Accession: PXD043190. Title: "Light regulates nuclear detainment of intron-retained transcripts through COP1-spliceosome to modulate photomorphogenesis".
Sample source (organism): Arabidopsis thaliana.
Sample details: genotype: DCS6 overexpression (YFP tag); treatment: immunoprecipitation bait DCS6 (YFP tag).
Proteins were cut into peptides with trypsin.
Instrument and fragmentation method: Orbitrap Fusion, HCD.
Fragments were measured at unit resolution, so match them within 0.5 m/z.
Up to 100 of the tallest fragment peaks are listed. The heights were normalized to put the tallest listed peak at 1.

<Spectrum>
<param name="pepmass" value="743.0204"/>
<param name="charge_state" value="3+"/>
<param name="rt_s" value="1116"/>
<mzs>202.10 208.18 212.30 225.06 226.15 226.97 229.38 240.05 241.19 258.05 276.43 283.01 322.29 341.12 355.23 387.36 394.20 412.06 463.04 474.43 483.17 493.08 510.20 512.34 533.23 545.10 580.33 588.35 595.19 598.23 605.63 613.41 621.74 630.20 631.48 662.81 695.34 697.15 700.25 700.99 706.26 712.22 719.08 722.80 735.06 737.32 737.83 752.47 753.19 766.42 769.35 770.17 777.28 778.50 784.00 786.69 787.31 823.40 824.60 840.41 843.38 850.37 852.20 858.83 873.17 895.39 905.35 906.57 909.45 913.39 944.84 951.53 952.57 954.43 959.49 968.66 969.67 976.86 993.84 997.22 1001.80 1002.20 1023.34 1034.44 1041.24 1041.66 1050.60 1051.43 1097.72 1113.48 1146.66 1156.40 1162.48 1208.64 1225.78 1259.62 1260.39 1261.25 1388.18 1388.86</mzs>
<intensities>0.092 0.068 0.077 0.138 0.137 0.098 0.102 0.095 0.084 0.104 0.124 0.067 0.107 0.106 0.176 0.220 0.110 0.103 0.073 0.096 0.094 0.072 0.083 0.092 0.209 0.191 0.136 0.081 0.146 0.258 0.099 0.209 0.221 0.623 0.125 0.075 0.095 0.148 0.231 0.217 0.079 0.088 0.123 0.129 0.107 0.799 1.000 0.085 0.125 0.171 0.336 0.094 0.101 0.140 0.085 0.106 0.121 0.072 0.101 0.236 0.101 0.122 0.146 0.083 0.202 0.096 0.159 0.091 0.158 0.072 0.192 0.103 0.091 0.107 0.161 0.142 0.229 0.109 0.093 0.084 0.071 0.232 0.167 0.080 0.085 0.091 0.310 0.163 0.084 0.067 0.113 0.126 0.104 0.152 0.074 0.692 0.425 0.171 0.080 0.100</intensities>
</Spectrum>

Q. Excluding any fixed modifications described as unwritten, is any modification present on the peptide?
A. No modification to report.

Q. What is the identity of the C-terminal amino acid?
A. Lysine, written K.

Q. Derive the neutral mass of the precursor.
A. M = (m/z − 1.00728) × 3 = 2226.039 Da.

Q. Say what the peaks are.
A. 533.23 is y4, 777.28 is y6 +DE, 905.35 is y7 +Q, 1034.44 is y8 +E, 1162.48 is y9 +Q, 1259.62 is y10 +P, 1001.80 is y17++, 512.34 is b5, 769.35 is b7 +QE, 840.41 is b8 +A, 208.18 is b2-H2O, 394.20 is b4-NH3, 823.40 is b8-NH3, 630.20 is y10++ or y16+++, 1041.24 is b18++ or y18-H2O++, 737.32 is precursor-H2O+++, 770.17 is b7 isotope

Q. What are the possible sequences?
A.
1. KPNATQEAKPQEQDEEQEK | 0.99

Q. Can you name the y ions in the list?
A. y4, y6, y7, y8, y9, y10 and y17.

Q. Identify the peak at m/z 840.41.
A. m/z 840.41 is labelled b8, which refers to the first 8 residues (KPNATQEA), charge 1+.